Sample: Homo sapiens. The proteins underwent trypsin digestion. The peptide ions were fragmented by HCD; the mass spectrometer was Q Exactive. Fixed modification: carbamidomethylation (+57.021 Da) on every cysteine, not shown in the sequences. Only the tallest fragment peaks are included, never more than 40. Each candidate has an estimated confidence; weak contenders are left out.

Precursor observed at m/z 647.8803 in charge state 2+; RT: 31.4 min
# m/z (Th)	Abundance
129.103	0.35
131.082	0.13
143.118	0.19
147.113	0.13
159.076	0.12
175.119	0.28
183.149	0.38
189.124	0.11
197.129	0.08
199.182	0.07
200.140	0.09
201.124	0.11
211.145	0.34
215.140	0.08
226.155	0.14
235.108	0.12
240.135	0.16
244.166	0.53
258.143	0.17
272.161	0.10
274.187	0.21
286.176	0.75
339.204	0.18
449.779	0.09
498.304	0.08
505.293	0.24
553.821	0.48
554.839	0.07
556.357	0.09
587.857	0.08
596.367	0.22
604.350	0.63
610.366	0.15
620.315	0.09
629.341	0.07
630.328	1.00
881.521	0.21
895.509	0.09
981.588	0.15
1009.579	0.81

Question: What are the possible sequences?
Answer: SALKRPVEQPLG (99%)

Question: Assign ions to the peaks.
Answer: 131.082 = a_2; 159.076 = b_2; 183.149 = int(PL-CO); 189.124 = y_2; 197.129 = int(PV); 211.145 = int(PL); 244.166 = a_3; 272.161 = b_3; 286.176 = y_3; 339.204 = int(QPL); 505.293 = b_9(2+); 553.821 = b_10(2+); 556.357 = b_5; 610.366 = b_11(2+); 881.521 = b_8; 895.509 = y_8; 981.588 = a_9; 1009.579 = b_9

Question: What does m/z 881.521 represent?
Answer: The signal at m/z 881.521 corresponds to b_8, namely the first 8 residues (SALKRPVE), charge 1+.

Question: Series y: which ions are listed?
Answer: y2, y3 and y8.

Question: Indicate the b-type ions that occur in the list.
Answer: b2, b3, b5, b8, b9, b10 and b11.

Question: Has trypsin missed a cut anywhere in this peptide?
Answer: Yes, 1: after K4.